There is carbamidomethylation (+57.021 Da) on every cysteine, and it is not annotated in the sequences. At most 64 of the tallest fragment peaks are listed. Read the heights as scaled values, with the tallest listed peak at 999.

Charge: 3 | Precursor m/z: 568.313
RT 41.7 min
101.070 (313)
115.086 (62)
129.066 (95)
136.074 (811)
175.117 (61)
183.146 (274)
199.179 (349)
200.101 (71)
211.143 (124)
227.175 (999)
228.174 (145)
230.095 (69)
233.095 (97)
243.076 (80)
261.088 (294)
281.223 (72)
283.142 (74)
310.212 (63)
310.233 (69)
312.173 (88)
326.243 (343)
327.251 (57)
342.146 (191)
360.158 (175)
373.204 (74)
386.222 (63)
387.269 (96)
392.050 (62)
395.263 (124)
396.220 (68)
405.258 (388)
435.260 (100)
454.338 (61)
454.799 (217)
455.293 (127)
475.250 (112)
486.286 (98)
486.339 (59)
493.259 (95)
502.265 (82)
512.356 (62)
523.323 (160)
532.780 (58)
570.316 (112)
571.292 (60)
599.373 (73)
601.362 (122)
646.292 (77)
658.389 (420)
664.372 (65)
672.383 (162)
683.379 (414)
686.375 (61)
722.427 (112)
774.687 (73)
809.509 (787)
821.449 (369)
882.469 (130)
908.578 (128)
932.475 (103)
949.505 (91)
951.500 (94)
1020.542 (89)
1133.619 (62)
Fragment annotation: 101.070 = imm(Q); 136.074 = imm(Y); 175.117 = y1; 233.095 = a2; 243.076 = b2-H2O; 261.088 = b2; 310.212 = internal VPI; 342.146 = b3-H2O; 360.158 = b3; 387.269 = y3; 395.263 = internal PIIA; 475.250 = y8^2; 486.339 = y4; 502.265 = y9-NH3^2; 523.323 = internal PIIAQ; 601.362 = y5; 658.389 = y6; 672.383 = y12^2; 683.379 = b6; 821.449 = y7; 882.469 = b8; 932.475 = y8-NH3; 949.505 = y8; 1020.542 = y9; 1133.619 = y10
Top candidate: EMVPIIAQYGDVLVR, 99%
Formula: C77H127N19O22S | Monoisotopic mass: 1701.9124 Da | Explained intensity: 44% | Cleavages seen: 11 of 14 | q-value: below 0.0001 | Stretches of unproven order: E1-M2, P4-I5, L13-V14

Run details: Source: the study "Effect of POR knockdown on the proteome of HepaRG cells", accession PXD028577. The sample was prepared from Homo sapiens. Conditions of this sample: strain: HepaRG; material: differentiated HepaRG cells. The digesting enzyme was trypsin. The mass spectrometer used for acquisition was 6550 iFunnel Q-TOF LC/MS.